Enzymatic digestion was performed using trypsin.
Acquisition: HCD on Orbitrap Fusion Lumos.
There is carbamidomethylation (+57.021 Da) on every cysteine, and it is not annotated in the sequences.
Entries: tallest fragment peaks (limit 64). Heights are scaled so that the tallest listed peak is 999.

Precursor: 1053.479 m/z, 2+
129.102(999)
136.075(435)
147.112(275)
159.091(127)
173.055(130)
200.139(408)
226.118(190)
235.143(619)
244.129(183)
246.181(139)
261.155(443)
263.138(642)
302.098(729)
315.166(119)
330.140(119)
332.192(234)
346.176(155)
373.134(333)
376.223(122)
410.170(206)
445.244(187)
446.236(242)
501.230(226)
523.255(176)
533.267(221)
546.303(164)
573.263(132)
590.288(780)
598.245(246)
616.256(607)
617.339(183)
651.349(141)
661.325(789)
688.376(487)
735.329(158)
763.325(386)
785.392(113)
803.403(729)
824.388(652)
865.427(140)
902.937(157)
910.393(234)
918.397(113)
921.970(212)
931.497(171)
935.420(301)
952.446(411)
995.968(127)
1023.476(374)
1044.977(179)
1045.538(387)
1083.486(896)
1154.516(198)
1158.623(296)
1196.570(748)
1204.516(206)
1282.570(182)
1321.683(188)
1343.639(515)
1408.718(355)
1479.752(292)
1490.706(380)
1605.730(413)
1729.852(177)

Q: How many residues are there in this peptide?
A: Peptide length = 19 residues.

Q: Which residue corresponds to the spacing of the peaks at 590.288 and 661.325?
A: That is a gap of 71.037, so it matches alanine (A) (residue mass 71.037).

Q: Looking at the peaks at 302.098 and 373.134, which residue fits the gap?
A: Difference 71.036, in line with alanine (A) (residue mass 71.037).

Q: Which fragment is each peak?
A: 129.102 y1-H2O+; 136.075 imm. Y; 147.112 y1+; 173.055 b2+; 200.139 internal-AK; 244.129 y2-NH3+; 261.155 y2+; 302.098 b3+; 315.166 y3-NH3+; 330.140 internal-AGSN; 332.192 y3+; 373.134 b4+; 410.170 internal-DFF; 446.236 y4+; 501.230 b5+; 523.255 internal-DFFL; 533.267 y5+; 573.263 y6-NH3+; 590.288 y6+; 598.245 b6-H2O+; 616.256 b6+; 661.325 y7+; 735.329 a7+; 763.325 b7+; 824.388 y8+; 902.937 y16++; 910.393 b8+; 935.420 y9-NH3+; 952.446 y9+; 995.968 y18++; 1023.476 b9+; 1044.977 precursor-NH3++; 1083.486 y10+; 1154.516 b10+; 1196.570 y11+; 1282.570 b11+; 1343.639 y12+; 1490.706 y13+; 1605.730 y14+

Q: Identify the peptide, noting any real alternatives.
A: DGEAKDFFLMQYAGSNANK, 0.99
Probable co-eluting peptide: YVLSYASYINKDAAGGWVK (2+, m/z 1053.03): 246.181 y2+; 263.138 b2+; 376.223 b3+; 546.303 y5+; 617.339 y6+; 688.376 y7+; 803.403 y8+; 931.497 y9+; 1045.538 y10+; 1158.623 y11+; 1321.683 y12+; 1408.718 y13+; 1479.752 y14+; 1729.852 y16+